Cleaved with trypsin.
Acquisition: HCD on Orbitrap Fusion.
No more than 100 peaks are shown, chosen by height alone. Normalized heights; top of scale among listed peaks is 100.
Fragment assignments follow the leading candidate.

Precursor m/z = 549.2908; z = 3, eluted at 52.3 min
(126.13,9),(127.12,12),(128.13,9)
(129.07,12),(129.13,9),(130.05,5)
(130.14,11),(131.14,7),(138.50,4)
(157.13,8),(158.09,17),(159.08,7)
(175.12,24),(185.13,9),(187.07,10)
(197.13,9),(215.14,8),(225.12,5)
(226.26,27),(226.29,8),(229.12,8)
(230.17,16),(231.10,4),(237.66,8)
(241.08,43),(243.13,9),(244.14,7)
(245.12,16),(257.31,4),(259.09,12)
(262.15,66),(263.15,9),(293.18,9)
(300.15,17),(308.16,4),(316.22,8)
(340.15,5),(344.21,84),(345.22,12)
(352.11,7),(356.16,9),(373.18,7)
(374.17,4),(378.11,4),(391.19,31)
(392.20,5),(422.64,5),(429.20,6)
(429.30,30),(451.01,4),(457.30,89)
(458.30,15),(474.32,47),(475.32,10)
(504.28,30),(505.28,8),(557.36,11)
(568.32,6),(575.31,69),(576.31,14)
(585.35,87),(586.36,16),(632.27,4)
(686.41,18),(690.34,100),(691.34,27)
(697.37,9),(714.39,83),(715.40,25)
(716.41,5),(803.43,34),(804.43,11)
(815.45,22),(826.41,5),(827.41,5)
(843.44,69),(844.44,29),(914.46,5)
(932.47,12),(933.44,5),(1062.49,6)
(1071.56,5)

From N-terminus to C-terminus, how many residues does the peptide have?
Peptide length = 12 residues.

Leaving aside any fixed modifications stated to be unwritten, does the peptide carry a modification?
Yes, as follows: a TMT 6/10/11-plex tag on the N-terminus.

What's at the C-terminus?
R (arginine).

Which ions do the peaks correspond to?
175.12 -> y1 | 262.15 -> y2 | 391.19 -> y3 | 504.28 -> y4 | 575.31 -> y5 | 690.34 -> y6 | 803.43 -> y7 | 932.47 -> y8 | 344.21 -> b1 | 457.30 -> b2 | 585.35 -> b3 | 714.39 -> b4 | 843.44 -> b5 | 1071.56 -> b7 | 158.09 -> y1-NH3 | 244.14 -> y2-H2O | 245.12 -> y2-NH3 | 373.18 -> y3-H2O | 374.17 -> y3-NH3 | 914.46 -> y8-H2O | 568.32 -> b3-NH3 | 697.37 -> b4-NH3 | 826.41 -> b5-NH3 | 316.22 -> a1 | 429.30 -> a2 | 557.36 -> a3 | 815.45 -> a5 | 157.13 -> int(AL-CO) | 159.08 -> int(DA-CO) | 185.13 -> int(AL) | 187.07 -> int(DA) | 215.14 -> int(EI-CO) | 225.12 -> int(EI-H2O) | 229.12 -> int(ID) | 231.10 -> int(EE-CO) | 241.08 -> int(EE-H2O) | 243.13 -> int(EI) | 259.09 -> int(EE) | 300.15 -> int(IDA) | 429.20 -> int(EIDA) | 230.17 -> intact tag | 126.13 -> tag reporter | 127.12 -> tag reporter | 128.13 -> tag reporter | 129.13 -> tag reporter | 130.14 -> tag reporter | 131.14 -> tag reporter | 263.15 -> y2 iso1 | 345.22 -> b1 iso1 | 392.20 -> y3 iso1 | 458.30 -> b2 iso1 | 505.28 -> y4 iso1 | 576.31 -> y5 iso1 | 586.36 -> b3 iso1 | 691.34 -> y6 iso1 | 715.40 -> b4 iso1 | 804.43 -> y7 iso1 | 844.44 -> b5 iso1

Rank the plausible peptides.
[+229.1629]-NLQEEIDALESR
P(correct): 0.99

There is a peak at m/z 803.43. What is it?
It is y7 at m/z 803.43: the last 7 residues (IDALESR), charge 1+.

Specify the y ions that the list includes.
y1, y2, y3, y4, y5, y6, y7 and y8.

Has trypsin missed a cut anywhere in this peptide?
No missed cleavages.